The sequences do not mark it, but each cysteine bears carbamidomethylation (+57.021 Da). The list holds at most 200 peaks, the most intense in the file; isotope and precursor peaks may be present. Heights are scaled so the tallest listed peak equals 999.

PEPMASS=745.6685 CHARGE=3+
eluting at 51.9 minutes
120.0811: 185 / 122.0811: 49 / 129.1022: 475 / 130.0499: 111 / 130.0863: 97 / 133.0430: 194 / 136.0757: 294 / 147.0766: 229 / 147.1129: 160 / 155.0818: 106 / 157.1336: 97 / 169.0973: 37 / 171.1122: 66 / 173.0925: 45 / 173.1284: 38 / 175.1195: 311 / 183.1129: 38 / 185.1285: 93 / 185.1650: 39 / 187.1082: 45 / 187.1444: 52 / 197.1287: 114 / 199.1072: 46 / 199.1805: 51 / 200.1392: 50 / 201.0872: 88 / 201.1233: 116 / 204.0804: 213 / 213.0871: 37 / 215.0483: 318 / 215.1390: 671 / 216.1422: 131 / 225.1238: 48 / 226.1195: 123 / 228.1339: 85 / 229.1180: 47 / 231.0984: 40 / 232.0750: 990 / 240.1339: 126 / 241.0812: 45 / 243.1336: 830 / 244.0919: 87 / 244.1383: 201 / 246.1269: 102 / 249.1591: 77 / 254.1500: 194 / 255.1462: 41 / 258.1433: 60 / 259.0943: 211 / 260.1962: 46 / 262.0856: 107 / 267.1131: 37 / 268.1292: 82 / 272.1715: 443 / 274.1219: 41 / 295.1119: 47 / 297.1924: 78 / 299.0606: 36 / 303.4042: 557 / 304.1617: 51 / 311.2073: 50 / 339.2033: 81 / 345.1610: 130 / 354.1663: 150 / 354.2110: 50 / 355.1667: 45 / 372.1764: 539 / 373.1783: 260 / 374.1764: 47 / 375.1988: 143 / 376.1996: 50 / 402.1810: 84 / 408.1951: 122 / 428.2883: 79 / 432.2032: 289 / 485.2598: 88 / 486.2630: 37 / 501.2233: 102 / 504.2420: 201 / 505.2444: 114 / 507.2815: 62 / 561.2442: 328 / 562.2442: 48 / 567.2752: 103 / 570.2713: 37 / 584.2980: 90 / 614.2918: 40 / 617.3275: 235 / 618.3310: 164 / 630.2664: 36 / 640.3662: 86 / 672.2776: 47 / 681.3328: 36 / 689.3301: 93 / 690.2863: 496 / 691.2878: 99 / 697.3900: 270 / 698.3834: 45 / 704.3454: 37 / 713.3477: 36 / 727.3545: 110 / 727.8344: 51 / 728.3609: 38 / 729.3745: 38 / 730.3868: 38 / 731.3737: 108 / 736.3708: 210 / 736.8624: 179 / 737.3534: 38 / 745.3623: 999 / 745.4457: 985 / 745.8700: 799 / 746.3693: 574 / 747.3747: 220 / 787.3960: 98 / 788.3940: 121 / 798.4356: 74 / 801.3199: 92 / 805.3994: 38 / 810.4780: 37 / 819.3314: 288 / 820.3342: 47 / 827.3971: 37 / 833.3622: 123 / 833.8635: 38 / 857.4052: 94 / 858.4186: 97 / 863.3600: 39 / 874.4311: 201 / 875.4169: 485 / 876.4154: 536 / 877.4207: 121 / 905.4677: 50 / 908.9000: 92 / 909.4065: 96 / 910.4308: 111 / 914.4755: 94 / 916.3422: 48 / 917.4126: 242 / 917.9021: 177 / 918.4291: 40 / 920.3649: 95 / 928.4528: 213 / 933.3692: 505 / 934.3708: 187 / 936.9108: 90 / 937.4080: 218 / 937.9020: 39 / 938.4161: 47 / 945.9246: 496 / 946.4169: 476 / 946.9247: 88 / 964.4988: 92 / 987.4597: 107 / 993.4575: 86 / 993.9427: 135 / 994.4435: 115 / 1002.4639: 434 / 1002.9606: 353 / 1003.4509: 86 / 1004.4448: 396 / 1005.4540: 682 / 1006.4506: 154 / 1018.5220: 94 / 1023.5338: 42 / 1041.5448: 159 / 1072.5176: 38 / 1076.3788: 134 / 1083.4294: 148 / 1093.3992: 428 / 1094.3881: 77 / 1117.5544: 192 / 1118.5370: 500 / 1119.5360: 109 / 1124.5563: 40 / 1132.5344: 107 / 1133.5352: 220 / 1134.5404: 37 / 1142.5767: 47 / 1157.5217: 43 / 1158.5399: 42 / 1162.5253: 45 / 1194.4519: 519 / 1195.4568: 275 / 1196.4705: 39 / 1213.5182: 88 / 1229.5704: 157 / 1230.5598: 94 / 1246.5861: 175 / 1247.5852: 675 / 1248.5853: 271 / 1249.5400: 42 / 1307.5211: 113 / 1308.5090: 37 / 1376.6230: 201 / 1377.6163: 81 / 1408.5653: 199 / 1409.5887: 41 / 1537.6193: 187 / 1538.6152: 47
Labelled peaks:
175.1195 → y(1)
272.1715 → y(2)
432.2032 → y(3)
561.2442 → y(4)
690.2863 → y(5)
819.3314 → y(6)
933.3692 → y(7)
1093.3992 → y(8)
1194.4519 → y(9)
1307.5211 → y(10)
1408.5653 → y(11)
1537.6193 → y(12)
833.3622 → y(13) 2+
917.4126 → y(15) 2+
945.9246 → y(16) 2+
1002.4639 → y(17) 2+
232.0750 → b(2)
345.1610 → b(3)
402.1810 → b(4)
570.2713 → b(6)
827.3971 → b(8)
928.4528 → b(9)
1041.5448 → b(10)
1142.5767 → b(11)
255.1462 → y(2)-NH3
672.2776 → y(5)-H2O
801.3199 → y(6)-H2O
916.3422 → y(7)-NH3
1076.3788 → y(8)-NH3
908.9000 → y(15)-NH3 2+
936.9108 → y(16)-H2O 2+
937.4080 → y(16)-NH3 2+
993.4575 → y(17)-H2O 2+
993.9427 → y(17)-NH3 2+
681.3328 → b(7)-NH3
910.4308 → b(9)-H2O
1023.5338 → b(10)-H2O
1124.5563 → b(11)-H2O
204.0804 → a(2)
226.1195 → GPA internal
297.1924 → PAK internal
339.2033 → IGPA internal
354.2110 → GPAK internal
640.3662 → PAKETI internal
133.0430 → C(cam) immonium
562.2442 → y(4) isotope
691.2878 → y(5) isotope
820.3342 → y(6) isotope
833.8635 → y(13) 2+ isotope
909.4065 → y(15)-NH3 2+ isotope
934.3708 → y(7) isotope
937.9020 → y(16)-NH3 2+ isotope
994.4435 → y(17)-NH3 2+ isotope
1002.9606 → y(17) 2+ isotope
1195.4568 → y(9) isotope
1196.4705 → y(9) 2nd isotope
1538.6152 → y(12) isotope
Top hit: ACIGPAKETITCNEEECPR [99%]
Modified residues: only the fixed ones | Chemical formula: C89H147N27O34S3 | Monoisotopic mass: 2233.9766 Da | Precursor mass error: +3.2 ppm | Intensity explained: 32% | Cleavages seen: 16 of 18 | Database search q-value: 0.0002 | Observed mass: 2233.984 Da | Order taken from the database: A1-C2, P5-A6

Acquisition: Protein cleavage by trypsin. Precursor fragmentation: HCD.